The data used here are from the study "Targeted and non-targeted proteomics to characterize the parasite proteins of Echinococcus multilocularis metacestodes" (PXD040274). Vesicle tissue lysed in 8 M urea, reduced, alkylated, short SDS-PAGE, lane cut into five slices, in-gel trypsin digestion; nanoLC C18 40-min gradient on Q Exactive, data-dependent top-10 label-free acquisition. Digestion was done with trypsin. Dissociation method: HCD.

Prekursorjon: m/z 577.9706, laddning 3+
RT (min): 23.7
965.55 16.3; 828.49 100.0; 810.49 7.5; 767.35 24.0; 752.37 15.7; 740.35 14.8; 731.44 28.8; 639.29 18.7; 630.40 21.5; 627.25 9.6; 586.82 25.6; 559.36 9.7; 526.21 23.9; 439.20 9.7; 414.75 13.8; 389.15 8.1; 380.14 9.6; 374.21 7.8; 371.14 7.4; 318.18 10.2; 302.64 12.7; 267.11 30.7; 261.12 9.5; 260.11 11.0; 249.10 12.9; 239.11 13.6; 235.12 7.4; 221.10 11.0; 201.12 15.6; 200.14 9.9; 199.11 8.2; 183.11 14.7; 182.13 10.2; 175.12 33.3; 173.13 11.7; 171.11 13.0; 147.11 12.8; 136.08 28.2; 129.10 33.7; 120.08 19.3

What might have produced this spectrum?
1) HEMQIQHPTASLIAR [confident, 99%]

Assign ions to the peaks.
828.49 y8, 175.12 y1, 267.11 b2, 731.44 y7, 767.35 b6, 526.21 b4, 630.40 y6, 639.29 b5, 965.55 y9, 201.12 internal SL, 183.11 internal SL-H2O, 414.75 y8 2+, 239.11 a2, 171.11 internal PT-CO, 249.10 b2-H2O, 173.13 internal SL-CO, 260.11 internal MQ, 559.36 y5, 380.14 b3-H2O, 199.11 internal PT, 389.15 internal EMQ, 810.49 y8-H2O, 371.14 internal EMQ-H2O, 235.12 internal HP